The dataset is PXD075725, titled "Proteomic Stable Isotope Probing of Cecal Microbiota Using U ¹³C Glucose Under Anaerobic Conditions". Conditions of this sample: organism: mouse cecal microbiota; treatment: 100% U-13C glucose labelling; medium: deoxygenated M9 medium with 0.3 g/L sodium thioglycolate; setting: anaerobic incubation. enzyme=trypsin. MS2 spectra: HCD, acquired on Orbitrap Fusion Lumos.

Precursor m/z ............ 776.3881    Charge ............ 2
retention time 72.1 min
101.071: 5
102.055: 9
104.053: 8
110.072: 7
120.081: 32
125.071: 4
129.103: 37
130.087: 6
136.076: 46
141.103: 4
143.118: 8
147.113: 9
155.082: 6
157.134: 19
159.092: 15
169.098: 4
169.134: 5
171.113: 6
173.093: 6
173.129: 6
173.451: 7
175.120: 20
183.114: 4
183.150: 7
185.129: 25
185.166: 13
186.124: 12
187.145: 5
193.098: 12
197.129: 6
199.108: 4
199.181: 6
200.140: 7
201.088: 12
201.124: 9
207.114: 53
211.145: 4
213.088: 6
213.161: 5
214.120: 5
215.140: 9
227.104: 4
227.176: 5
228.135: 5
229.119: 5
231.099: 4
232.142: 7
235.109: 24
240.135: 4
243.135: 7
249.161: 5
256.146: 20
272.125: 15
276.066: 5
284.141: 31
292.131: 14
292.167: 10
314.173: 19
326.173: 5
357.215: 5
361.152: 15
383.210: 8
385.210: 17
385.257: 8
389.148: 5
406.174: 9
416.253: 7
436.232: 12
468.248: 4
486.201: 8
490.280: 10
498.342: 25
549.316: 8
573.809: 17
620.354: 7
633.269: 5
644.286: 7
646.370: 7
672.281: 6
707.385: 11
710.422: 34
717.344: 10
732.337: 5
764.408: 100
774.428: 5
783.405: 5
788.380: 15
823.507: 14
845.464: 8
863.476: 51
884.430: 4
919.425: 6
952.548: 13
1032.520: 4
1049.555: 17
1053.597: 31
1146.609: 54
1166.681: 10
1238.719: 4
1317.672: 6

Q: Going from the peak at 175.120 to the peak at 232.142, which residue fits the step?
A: Delta = 57.022; match: glycine (G) (residue mass 57.021).

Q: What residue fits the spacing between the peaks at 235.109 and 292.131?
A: Observed difference: 57.022. Matching residue: glycine (G). Residue mass: 57.021.

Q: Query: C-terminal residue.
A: The residue is arginine (R).

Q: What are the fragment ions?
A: 764.408 y8+; 1146.609 y11+; 207.114 a2+; 863.476 y9+; 120.081 imm. F; 235.109 b2+; 175.120 y1+; 573.809 y11++; 1049.555 y10+; 788.380 b7+; 159.092 imm. W; 292.131 b3+; 436.232 y4+; 707.385 y7+; 406.174 b4+; 845.464 y9-H2O+; 486.201 b5-NH3+; 383.210 int. PWV; 549.316 y5+; 232.142 y2+; 620.354 y6+; 672.281 b6-NH3+; 1317.672 y13+; 389.148 b4-NH3+

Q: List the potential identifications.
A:
1. SFGNPWVGSALGFGR, very high, 99%
Apparently also in the isolation window: IAEALTELPDLPIR, 2+, precursor 775.94. Ions: 185.129 b2+; 314.173 b3+; 385.210 b4+; 385.257 y3+; 498.342 y4+; 710.422 y6+; 823.507 y7+; 952.548 y8+; 1053.597 y9+; 1166.681 y10+